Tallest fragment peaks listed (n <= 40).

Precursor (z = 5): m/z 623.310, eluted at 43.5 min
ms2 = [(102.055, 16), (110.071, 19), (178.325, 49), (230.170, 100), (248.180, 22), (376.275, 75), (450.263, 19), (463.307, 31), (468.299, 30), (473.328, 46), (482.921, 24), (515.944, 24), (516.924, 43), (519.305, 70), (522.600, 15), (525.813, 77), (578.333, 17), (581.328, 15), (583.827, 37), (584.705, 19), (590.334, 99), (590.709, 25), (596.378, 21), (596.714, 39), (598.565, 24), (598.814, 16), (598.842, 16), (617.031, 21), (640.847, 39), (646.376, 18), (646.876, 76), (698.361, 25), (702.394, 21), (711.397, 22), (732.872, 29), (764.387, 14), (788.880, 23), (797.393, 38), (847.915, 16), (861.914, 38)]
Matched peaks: 376.275 -> y(1), 463.307 -> y(2), 578.333 -> y(3), 468.299 -> y(4)²⁺, 525.813 -> y(5)²⁺, 590.334 -> y(6)²⁺, 646.876 -> y(7)²⁺, 711.397 -> y(8)²⁺, 519.305 -> b(5)²⁺, 583.827 -> b(6)²⁺, 640.847 -> b(7)²⁺, 698.361 -> b(8)²⁺, 581.328 -> y(6)-H2O²⁺, 702.394 -> y(8)-H2O²⁺, 732.872 -> b(9)-H3PO4²⁺, 797.393 -> b(10)-H3PO4²⁺, 861.914 -> b(11)-H3PO4²⁺, 102.055 -> E immonium, 230.170 -> whole tag
Call: [+229.1629]-K[+229.1629]TSFDENDS[+79.9663]EELEDK[+229.1629]DSK[+229.1629]
ID confidence: 90%
Monoisotopic mass: 3111.5308 Da | Bond coverage: 12 of 17 | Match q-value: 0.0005 | Protein: Eukaryotic translation initiation factor 5B (Eif5b, Q05D44) | Position in protein: 106-123 | Neutral mass: 3111.514 Da | Residues the ladder does not order: K1-D5, S9-E10

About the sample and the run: The sample material stems from Mus musculus. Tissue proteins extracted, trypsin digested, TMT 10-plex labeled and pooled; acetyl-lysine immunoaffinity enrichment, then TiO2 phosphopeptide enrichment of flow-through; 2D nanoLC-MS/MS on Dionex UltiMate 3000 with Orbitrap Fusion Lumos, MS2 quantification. Experimental condition: strain: C57BL/6J; material: quadriceps muscle; extract: TiO2 phosphopeptide enrichment (acetyl-lysine flow-through); sex: female; mixed groups: young, aged, aged + Corylin, pooled reference. The protease used was trypsin. Mass spectrometer: Orbitrap Fusion Lumos.